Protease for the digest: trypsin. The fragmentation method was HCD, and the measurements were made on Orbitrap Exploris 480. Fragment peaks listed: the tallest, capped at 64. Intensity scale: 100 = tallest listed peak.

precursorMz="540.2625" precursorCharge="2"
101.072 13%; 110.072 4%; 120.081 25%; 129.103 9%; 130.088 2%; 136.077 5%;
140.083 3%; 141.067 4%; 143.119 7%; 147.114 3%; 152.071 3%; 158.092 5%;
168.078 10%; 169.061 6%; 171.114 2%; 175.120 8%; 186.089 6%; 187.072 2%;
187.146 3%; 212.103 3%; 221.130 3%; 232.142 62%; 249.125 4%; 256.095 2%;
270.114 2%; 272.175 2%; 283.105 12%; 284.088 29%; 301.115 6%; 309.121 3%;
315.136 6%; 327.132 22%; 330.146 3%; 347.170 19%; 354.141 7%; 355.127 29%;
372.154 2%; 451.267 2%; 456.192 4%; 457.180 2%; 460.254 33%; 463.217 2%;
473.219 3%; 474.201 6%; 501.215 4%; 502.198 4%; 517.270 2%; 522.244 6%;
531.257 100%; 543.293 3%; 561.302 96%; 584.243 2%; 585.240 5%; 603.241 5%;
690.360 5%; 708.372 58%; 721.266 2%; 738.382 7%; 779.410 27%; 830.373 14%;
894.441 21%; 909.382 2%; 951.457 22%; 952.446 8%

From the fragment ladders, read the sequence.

Precursor neutral mass is 1078.510 Da (m/z 540.2625, charge state 2+).

The y series is read from the C-terminus and starts from water plus a proton (19.018):
y1 175.120: +156.102 = R
y2 232.142: +57.022 = G
y3 347.170: +115.028 = D
y4 460.254: +113.084 = L/I
y5 561.302: +101.048 = T
y6 708.372: +147.070 = F
y7 779.410: +71.038 = A
y8 894.441: +115.031 = D
y9 951.457: +57.016 = G
From the final y ion to the full peptide (MH+): 128.06 = Q

b series, reading in from the N-terminus, initial value a proton (1.007):
b2 186.089: +185.082 = a gap consistent with A + N, or G + Q
b3 301.115: +115.026 = D
b4 372.154: +71.039 = A

QGDAFTLDGR, calculated mass 1078.504 Da, is the peptide that was matched. Telling L from I takes more than these masses.

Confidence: 0.99
Assigned peaks: y(1) at 175.120, y(2) at 232.142, y(3) at 347.170, y(4) at 460.254, y(5) at 561.302, y(6) at 708.372, y(7) at 779.410, y(8) at 894.441, y(9) at 951.457, b(2) at 186.089, b(3) at 301.115, b(4) at 372.154, y(3)-NH3 at 330.146, y(5)-H2O at 543.293, y(6)-H2O at 690.360, b(2)-H2O at 168.078, b(2)-NH3 at 169.061, b(3)-H2O at 283.105, b(3)-NH3 at 284.088, b(4)-H2O at 354.141, b(4)-NH3 at 355.127, b(5)-H2O at 501.215, b(5)-NH3 at 502.198, b(6)-NH3 at 603.241, b(8)-H2O at 830.373, a(1) at 101.072, a(2) at 158.092, prec-H2O 2+ at 531.257, internal DA at 187.072, internal FT-CO at 221.130, internal FT at 249.125, Imm-F at 120.081